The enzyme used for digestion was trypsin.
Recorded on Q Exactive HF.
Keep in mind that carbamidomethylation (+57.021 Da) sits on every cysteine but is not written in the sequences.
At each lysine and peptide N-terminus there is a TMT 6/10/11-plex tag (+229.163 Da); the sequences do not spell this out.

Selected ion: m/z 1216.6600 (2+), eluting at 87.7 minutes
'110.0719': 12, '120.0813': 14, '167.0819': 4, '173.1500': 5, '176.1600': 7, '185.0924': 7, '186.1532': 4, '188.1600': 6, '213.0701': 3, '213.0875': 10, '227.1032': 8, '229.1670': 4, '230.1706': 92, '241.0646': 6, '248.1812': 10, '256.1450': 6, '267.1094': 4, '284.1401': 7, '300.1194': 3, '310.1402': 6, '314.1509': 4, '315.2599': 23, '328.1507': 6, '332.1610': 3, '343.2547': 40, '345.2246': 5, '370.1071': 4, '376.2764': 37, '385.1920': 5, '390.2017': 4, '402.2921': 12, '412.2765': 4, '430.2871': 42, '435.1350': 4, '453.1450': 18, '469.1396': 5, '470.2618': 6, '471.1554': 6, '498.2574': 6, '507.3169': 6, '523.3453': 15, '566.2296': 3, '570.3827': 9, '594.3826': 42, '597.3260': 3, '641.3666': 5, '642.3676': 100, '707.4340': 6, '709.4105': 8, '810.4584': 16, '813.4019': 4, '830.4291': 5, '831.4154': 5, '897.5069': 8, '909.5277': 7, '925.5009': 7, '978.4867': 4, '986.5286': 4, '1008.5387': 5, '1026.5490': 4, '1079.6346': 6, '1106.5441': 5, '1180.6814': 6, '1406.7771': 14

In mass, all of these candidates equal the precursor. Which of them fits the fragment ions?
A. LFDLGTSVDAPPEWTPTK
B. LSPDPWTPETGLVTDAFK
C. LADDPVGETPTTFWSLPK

Candidate B: LSPDPWTPETGLVTDAFK.

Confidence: 0.99
Annotation: [(642.3676, "b4"), (230.1706, "intact tag"), (594.3826, "y3"), (430.2871, "b2"), (343.2547, "b1"), (376.2764, "y1"), (315.2599, "a1"), (810.4584, "y5"), (523.3453, "y2"), (1406.7771, "y11"), (120.0813, "imm. F"), (402.2921, "a2"), (213.0875, "internal PD"), (709.4105, "y4"), (897.5069, "a6"), (227.1032, "internal PE"), (185.0924, "internal SP"), (909.5277, "y6"), (284.1401, "internal PW"), (925.5009, "b6"), (310.1402, "internal PDP"), (328.1507, "internal TPE"), (256.1450, "internal PW-CO"), (1180.6814, "y9"), (1079.6346, "y8"), (498.2574, "internal PETGL"), (1008.5387, "b7-H2O"), (167.0819, "internal SP-H2O"), (1026.5490, "b7"), (412.2765, "b2-H2O"), (300.1194, "internal SPD"), (597.3260, "internal PETGLV")]